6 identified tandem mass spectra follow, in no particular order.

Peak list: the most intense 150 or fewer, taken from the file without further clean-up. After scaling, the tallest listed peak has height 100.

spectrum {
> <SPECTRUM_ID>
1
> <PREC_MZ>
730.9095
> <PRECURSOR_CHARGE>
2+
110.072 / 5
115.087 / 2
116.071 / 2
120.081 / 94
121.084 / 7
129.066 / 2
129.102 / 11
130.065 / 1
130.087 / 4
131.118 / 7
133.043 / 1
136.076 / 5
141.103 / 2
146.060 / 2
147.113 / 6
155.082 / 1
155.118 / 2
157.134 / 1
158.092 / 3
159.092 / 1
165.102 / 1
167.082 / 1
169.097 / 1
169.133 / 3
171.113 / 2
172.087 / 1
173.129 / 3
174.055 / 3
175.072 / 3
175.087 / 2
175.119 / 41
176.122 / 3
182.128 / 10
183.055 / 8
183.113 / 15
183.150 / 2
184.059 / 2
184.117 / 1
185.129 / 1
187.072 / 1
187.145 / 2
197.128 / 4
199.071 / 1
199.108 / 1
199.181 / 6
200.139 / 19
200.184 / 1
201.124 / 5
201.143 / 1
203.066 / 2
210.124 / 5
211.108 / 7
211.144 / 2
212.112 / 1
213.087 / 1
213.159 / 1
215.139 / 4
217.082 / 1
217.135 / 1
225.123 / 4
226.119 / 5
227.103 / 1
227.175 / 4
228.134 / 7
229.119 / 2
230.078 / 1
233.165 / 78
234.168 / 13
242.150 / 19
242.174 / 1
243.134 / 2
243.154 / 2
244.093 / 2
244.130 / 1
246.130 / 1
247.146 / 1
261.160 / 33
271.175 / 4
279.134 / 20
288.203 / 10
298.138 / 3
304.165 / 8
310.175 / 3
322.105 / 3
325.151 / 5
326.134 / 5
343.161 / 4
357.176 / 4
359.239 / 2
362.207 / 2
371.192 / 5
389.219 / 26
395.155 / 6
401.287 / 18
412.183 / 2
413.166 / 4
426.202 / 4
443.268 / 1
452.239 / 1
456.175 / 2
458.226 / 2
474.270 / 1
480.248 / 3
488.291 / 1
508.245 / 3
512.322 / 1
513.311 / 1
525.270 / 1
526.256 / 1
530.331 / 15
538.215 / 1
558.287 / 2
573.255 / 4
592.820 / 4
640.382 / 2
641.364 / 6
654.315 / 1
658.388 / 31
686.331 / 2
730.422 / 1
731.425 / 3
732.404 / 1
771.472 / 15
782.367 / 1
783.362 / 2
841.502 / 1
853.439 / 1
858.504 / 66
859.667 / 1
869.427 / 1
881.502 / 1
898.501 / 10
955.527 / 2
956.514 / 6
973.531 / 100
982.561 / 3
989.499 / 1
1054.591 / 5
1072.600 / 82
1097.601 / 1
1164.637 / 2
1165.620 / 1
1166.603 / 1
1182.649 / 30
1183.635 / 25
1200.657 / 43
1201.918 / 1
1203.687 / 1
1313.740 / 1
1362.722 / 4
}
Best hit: FLQVDSLQELIR, probability 0.99
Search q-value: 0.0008
Order taken from the database: none
Assigned peaks: F immonium at 120.081 | F immonium iso1 at 121.084 | y1-NH3 at 158.092 | internal SL-CO at 173.129 | internal DS-CO at 175.072 | y1 at 175.119 | y1 iso1 at 176.122 | internal SL-H2O at 183.113 | internal SL-H2O iso1 at 184.117 | internal LI-CO at 199.181 | internal QV-CO at 200.139 | internal LI-CO iso1 at 200.184 | internal SL at 201.124 | internal QV-CO iso1 at 201.143 | internal DS at 203.066 | internal EL-CO at 215.139 | internal EL-H2O at 225.123 | internal LI at 227.175 | internal QV at 228.134 | a2 at 233.165 | a2 iso1 at 234.168 | internal LQ at 242.150 | internal EL at 243.134 | internal LQ iso1 at 243.154 | b2 at 261.160 | y2-NH3 at 271.175 | y2 at 288.203 | internal QVD at 343.161 | internal LQE at 371.192 | b3 at 389.219 | y3 at 401.287 | internal SLQE at 458.226 | b4 at 488.291 | y4-H2O at 512.322 | y4 at 530.331 | y5-H2O at 640.382 | y5-NH3 at 641.364 | y5 at 658.388 | y6 at 771.472 | y7 at 858.504 | y8-H2O at 955.527 | y8 at 973.531 | y9-H2O at 1054.591 | y9 at 1072.600 | y10-H2O at 1182.649 | y10-NH3 at 1183.635 | y10 at 1200.657 | y11 at 1313.740

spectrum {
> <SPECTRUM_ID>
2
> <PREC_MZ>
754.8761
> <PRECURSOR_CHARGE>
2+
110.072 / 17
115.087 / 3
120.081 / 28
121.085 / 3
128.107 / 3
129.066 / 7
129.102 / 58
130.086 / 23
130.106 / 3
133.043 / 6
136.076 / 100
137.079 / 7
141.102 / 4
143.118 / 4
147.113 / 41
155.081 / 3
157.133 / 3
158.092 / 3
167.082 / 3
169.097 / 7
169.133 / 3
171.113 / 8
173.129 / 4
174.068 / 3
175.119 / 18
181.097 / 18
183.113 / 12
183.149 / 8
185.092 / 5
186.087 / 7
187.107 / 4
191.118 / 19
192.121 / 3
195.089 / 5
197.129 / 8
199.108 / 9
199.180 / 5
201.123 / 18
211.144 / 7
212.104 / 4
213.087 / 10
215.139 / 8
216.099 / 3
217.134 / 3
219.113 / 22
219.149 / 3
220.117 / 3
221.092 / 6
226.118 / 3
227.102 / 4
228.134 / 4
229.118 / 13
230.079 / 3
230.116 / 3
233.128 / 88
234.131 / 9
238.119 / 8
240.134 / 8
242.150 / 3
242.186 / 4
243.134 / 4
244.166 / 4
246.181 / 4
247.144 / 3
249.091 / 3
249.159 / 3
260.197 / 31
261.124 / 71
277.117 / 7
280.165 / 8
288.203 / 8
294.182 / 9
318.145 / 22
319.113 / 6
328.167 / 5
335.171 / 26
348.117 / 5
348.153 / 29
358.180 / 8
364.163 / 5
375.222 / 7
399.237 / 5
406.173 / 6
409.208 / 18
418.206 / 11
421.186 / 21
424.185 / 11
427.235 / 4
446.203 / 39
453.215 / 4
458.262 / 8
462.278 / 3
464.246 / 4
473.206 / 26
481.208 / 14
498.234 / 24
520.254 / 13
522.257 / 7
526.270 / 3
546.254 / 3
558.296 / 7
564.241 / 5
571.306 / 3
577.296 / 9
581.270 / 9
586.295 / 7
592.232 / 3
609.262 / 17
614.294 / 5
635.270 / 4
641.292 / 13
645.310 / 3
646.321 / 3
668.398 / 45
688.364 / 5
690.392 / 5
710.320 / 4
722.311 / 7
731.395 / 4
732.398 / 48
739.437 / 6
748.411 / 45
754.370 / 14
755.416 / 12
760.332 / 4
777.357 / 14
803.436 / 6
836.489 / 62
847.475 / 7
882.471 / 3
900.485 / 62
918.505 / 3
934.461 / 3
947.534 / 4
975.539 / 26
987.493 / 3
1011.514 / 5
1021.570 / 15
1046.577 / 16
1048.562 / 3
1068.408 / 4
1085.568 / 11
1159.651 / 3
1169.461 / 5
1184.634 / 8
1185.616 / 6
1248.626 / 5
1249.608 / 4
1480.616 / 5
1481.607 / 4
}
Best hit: YPYGQPAPLM[+15.9949]DIK, probability 0.99
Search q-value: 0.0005
Order taken from the database: Y1-P2, P8-L9
Assigned peaks: y1-H2O at 129.102 | y1-NH3 at 130.086 | y1-H2O iso1 at 130.106 | Y immonium at 136.076 | Y immonium iso1 at 137.079 | y1 at 147.113 | a2 at 233.128 | a2 iso1 at 234.131 | y2-H2O at 242.186 | y2 at 260.197 | b2 at 261.124 | internal PYG at 318.145 | internal PLM[+15.9949] at 358.180 | y3 at 375.222 | b3-H2O at 406.173 | b3 at 424.185 | internal PYGQ at 446.203 | a4 at 453.215 | y4-CH4SO at 458.262 | internal PLM[+15.9949]D at 473.206 | b4 at 481.208 | y4 at 522.257 | internal PAPLM[+15.9949] at 526.270 | a5 at 581.270 | b5-NH3 at 592.232 | b5 at 609.262 | internal PYGQPA at 614.294 | internal PAPLM[+15.9949]D at 641.292 | y6-CH4SO at 668.398 | y6 at 732.398 | y7-CH4SO at 739.437 | b7-NH3 at 760.332 | b7 at 777.357 | y7 at 803.436 | y8-CH4SO at 836.489 | y8-H2O at 882.471 | y8 at 900.485 | b9 at 987.493 | y9-NH3 at 1011.514 | y10-CH4SO at 1021.570 | y10 at 1085.568 | y11-CH4SO at 1184.634 | y11 at 1248.626

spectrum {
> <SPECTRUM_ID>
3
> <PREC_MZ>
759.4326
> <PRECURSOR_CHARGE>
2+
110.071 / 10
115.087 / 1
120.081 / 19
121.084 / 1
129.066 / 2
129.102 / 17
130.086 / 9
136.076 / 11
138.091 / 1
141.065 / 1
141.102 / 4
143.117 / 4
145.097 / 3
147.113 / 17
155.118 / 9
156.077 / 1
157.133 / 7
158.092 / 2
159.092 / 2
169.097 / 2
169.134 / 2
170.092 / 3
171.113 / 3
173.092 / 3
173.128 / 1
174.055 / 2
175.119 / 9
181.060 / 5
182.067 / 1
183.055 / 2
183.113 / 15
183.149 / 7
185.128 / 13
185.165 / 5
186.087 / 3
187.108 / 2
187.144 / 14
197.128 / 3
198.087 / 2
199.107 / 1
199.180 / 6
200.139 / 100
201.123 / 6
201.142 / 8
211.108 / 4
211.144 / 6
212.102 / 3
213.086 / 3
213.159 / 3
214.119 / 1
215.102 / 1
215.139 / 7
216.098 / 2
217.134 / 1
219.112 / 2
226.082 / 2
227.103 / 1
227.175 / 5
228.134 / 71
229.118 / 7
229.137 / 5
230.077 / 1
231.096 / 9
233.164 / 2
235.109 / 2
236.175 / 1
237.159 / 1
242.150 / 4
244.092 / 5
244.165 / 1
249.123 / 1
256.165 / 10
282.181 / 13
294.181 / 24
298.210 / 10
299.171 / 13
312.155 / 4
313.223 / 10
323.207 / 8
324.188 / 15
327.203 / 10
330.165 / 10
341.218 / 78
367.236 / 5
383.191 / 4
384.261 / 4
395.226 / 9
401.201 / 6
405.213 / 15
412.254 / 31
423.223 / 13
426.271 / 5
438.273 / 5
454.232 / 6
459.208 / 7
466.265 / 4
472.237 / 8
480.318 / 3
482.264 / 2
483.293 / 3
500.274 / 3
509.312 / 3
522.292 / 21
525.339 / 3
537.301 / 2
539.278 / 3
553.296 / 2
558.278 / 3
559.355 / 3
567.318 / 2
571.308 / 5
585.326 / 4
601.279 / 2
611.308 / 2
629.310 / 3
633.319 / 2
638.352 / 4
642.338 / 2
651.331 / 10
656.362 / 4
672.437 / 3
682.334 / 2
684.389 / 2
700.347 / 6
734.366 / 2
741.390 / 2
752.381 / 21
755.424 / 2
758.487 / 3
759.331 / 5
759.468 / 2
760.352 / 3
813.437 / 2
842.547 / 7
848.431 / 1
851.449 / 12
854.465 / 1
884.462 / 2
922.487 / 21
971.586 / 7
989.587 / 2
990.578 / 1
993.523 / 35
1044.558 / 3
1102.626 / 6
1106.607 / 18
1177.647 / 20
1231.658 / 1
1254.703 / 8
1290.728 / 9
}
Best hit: NLLAIAAVTEVEFK, probability 0.99
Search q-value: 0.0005
Order taken from the database: N1-L2
Assigned peaks: F immonium at 120.081 | F immonium iso1 at 121.084 | y1-H2O at 129.102 | y1-NH3 at 130.086 | internal AV-CO at 143.117 | y1 at 147.113 | internal LA-CO at 157.133 | internal AV at 171.113 | internal VT-CO at 173.128 | internal VT-H2O at 183.113 | internal LA at 185.128 | internal LL-CO at 199.180 | a2 at 200.139 | internal VT at 201.123 | a2 iso1 at 201.142 | b2-NH3 at 211.108 | internal TE-H2O at 213.086 | internal LL at 227.175 | b2 at 228.134 | internal EV at 229.118 | b2 iso1 at 229.137 | internal TE at 231.096 | internal AAV at 242.150 | internal AIA at 256.165 | y2 at 294.181 | internal LLA at 298.210 | internal VTE-H2O at 312.155 | a3 at 313.223 | b3-H2O at 323.207 | b3-NH3 at 324.188 | internal AIAA at 327.203 | internal VTE at 330.165 | b3 at 341.218 | a4 at 384.261 | b4-NH3 at 395.226 | internal AVTE at 401.201 | y3-H2O at 405.213 | b4 at 412.254 | y3 at 423.223 | internal TEVE at 459.208 | y4 at 522.292 | b5 at 525.339 | y5-H2O at 633.319 | y5 at 651.331 | y6-H2O at 734.366 | y6 at 752.381 | y7 at 851.449 | y8 at 922.487 | y9 at 993.523 | y10 at 1106.607 | y11 at 1177.647 | y12 at 1290.728

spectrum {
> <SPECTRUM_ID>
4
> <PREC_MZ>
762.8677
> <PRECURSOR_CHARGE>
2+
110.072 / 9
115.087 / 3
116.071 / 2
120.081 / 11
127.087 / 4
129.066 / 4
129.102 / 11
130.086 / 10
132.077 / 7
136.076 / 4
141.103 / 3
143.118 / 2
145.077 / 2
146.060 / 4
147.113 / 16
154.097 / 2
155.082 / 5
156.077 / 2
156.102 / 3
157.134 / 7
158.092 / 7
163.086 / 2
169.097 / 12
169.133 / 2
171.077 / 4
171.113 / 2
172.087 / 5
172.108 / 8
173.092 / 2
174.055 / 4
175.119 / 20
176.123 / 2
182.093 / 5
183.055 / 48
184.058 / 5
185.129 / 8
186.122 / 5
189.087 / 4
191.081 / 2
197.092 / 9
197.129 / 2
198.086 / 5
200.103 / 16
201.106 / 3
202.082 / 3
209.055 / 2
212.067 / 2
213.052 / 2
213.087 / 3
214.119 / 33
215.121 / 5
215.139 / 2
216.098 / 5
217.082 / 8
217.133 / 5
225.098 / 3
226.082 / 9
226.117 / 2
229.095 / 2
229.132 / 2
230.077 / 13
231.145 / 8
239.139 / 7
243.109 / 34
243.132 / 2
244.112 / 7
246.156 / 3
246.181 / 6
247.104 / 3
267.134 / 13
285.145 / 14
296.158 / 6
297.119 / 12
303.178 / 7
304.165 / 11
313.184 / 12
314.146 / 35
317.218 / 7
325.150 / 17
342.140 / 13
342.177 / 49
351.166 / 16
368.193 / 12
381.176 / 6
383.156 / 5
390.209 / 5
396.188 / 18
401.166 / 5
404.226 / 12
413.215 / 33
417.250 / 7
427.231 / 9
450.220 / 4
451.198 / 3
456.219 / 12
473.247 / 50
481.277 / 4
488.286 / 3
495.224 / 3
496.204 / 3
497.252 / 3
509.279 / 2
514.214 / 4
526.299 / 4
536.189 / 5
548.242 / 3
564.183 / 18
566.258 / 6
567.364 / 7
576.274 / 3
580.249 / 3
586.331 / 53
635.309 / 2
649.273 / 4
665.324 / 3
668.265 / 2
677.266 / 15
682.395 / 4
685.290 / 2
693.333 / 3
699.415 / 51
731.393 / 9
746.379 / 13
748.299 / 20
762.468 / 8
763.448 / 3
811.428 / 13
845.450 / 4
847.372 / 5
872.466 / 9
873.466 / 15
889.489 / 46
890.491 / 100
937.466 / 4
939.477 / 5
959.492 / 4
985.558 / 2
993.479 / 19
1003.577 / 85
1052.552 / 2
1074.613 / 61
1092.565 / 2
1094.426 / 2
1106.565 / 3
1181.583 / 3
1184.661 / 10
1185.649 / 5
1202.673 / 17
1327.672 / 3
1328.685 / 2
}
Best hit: [+42.0106]-TSTSFNVGLADNTR, probability 0.90
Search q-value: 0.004
Order taken from the database: T1-S4, G8-L9, A10-D11, N12-T13
Assigned peaks: a1 at 116.071 | F immonium at 120.081 | y1-NH3 at 158.092 | y1 at 175.119 | y1 iso1 at 176.123 | b2-H2O at 213.087 | y3 at 390.209 | b4-H2O at 401.166 | y5 at 576.274 | y7 at 746.379 | y8 at 845.450 | y9 at 959.492 | y10 at 1106.565

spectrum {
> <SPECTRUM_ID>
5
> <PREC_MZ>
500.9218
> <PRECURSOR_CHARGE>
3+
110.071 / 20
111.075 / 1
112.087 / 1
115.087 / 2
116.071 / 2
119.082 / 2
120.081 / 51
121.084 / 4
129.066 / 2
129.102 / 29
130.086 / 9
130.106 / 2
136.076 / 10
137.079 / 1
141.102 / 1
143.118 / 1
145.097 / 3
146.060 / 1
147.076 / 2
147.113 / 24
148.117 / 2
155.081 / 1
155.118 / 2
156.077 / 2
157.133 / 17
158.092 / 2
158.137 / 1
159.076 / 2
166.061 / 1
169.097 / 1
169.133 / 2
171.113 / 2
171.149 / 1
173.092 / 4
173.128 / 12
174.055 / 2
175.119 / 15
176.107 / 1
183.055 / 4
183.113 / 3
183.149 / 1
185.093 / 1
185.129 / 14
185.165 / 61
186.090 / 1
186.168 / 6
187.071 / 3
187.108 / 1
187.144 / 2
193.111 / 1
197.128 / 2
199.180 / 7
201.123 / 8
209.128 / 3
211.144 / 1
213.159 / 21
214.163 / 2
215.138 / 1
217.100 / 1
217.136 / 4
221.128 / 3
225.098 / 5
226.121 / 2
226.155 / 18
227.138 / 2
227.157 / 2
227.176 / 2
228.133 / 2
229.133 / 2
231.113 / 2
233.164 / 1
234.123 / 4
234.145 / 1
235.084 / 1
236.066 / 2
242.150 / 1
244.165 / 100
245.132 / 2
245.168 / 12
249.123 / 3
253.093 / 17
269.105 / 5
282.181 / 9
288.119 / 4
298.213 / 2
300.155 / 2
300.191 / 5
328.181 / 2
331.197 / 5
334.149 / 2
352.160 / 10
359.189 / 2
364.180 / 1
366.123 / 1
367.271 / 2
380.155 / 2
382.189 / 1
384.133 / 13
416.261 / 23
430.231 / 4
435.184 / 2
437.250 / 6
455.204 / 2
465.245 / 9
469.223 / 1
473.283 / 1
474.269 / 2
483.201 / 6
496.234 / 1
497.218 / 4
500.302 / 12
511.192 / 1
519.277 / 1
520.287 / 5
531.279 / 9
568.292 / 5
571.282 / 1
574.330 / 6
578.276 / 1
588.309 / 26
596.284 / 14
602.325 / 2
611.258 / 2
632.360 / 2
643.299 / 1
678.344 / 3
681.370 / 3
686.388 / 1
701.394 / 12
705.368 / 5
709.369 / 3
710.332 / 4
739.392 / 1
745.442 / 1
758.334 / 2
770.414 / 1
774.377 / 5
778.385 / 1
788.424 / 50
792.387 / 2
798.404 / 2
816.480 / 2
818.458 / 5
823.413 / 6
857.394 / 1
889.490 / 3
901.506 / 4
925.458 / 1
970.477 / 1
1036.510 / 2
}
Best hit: IVDHMINFTADPK, probability 0.99
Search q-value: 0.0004
Order taken from the database: I1-V2, D3-H4
Assigned peaks: H immonium at 110.071 | H immonium iso1 at 111.075 | F immonium at 120.081 | F immonium iso1 at 121.084 | y1-H2O at 129.102 | y1-NH3 at 130.086 | y1-H2O iso1 at 130.106 | internal TA-CO at 145.097 | y1 at 147.113 | y1 iso1 at 148.117 | internal TA-H2O at 155.081 | internal AD-CO at 159.076 | internal TA at 173.092 | a2 at 185.165 | a2 iso1 at 186.168 | internal AD at 187.071 | b2 at 213.159 | b2 iso1 at 214.163 | internal MI-CO at 217.136 | internal FT-CO at 221.128 | internal DH-CO at 225.098 | y2-H2O at 226.155 | y2-NH3 at 227.138 | y2-H2O iso1 at 227.157 | internal IN at 228.133 | internal FT-H2O at 231.113 | y2 at 244.165 | internal MI at 245.132 | y2 iso1 at 245.168 | internal FT at 249.123 | internal DH at 253.093 | internal HM at 269.105 | internal TAD at 288.119 | a3 at 300.191 | internal VDH at 352.160 | y3 at 359.189 | internal HMI at 382.189 | internal DHM at 384.133 | y4 at 430.231 | internal FTAD at 435.184 | a4 at 437.250 | b4 at 465.245 | internal VDHM at 483.201 | internal HMIN at 496.234 | internal DHMI at 497.218 | y5 at 531.279 | a5 at 568.292 | b5-H2O at 578.276 | b5 at 596.284 | y6 at 678.344 | a6 at 681.370 | b6 at 709.369 | y7-H2O at 774.377 | y7 at 792.387 | b7 at 823.413 | b8 at 970.477 | y9 at 1036.510

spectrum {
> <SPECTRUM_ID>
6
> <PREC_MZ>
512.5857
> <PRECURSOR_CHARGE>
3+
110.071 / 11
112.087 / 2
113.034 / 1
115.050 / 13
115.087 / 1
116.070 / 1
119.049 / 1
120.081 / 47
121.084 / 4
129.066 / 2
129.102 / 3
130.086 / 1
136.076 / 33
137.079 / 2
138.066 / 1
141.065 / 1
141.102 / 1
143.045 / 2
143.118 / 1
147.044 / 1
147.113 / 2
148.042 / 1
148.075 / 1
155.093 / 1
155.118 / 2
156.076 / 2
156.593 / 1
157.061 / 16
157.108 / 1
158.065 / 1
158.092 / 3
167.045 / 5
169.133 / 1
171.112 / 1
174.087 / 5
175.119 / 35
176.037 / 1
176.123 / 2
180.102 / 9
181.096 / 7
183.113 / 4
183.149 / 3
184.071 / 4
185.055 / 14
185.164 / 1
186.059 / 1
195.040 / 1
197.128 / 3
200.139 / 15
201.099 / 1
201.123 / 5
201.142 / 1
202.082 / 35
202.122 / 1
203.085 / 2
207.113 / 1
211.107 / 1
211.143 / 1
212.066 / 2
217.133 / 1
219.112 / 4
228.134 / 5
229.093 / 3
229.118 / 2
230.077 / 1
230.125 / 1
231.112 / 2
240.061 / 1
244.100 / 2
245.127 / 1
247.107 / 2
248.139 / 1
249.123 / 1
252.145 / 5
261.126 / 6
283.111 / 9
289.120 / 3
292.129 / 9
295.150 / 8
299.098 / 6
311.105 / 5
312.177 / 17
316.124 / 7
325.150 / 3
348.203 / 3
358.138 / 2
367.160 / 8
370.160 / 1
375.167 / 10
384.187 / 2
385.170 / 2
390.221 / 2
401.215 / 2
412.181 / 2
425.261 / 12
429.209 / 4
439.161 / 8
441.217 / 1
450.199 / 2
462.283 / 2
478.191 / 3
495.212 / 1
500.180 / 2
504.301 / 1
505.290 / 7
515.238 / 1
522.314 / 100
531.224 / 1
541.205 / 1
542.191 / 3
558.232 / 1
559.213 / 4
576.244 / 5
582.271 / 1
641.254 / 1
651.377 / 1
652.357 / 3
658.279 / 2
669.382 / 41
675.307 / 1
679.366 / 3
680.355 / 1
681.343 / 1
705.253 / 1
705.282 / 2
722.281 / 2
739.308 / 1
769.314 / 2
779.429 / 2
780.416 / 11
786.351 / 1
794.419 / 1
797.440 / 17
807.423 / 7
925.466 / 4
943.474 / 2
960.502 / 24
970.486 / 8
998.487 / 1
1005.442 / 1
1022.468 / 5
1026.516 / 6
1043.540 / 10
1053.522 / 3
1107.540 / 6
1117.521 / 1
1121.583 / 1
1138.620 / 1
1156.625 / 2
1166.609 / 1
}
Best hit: SNNIM[+15.9949]YQFPLHR, probability 0.99
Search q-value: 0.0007
Order taken from the database: S1-N2
Assigned peaks: H immonium at 110.071 | R-NH3 immonium at 112.087 | F immonium at 120.081 | F immonium iso1 at 121.084 | Y immonium at 136.076 | Y immonium iso1 at 137.079 | y2(2+) at 156.593 | y1-H2O at 157.108 | y1-NH3 at 158.092 | a2 at 174.087 | y1 at 175.119 | y1 iso1 at 176.123 | internal PL-CO at 183.149 | b2-H2O at 184.071 | b2-NH3 at 185.055 | b2-NH3 iso1 at 186.059 | internal NI-CO at 200.139 | internal NN-CO at 201.099 | internal NI-CO iso1 at 201.142 | b2 at 202.082 | b2 iso1 at 203.085 | internal PL at 211.143 | internal FP-CO at 217.133 | internal NI at 228.134 | internal NN at 229.093 | internal FP at 245.127 | internal IM[+15.9949] at 261.126 | internal M[+15.9949]Y-CO at 283.111 | internal YQ at 292.129 | y2-NH3 at 295.150 | b3-NH3 at 299.098 | internal M[+15.9949]Y at 311.105 | y2 at 312.177 | b3 at 316.124 | internal PLH at 348.203 | internal NIM[+15.9949] at 375.167 | a4 at 401.215 | b4-NH3 at 412.181 | y3 at 425.261 | b4 at 429.209 | internal M[+15.9949]YQ at 439.161 | y4-H2O at 504.301 | y4-NH3 at 505.290 | y4 at 522.314 | b5-H2O at 558.232 | b5-NH3 at 559.213 | b5 at 576.244 | y5-NH3 at 652.357 | y5 at 669.382 | b6-CH4SO at 675.307 | b6-NH3 at 722.281 | b6 at 739.308 | y6-NH3 at 780.416 | y6 at 797.440 | y7-NH3 at 943.474 | y7 at 960.502 | y8-CH4SO at 1043.540 | y8 at 1107.540 | y9-CH4SO at 1156.625

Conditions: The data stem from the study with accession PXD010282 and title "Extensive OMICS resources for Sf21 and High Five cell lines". Organisms in this study: Spodoptera frugiperda and Trichoplusia ni. The protease used was trypsin. These are deconvoluted peaks, so an ion of higher charge, the precursor included, can appear at its 1+ m/z.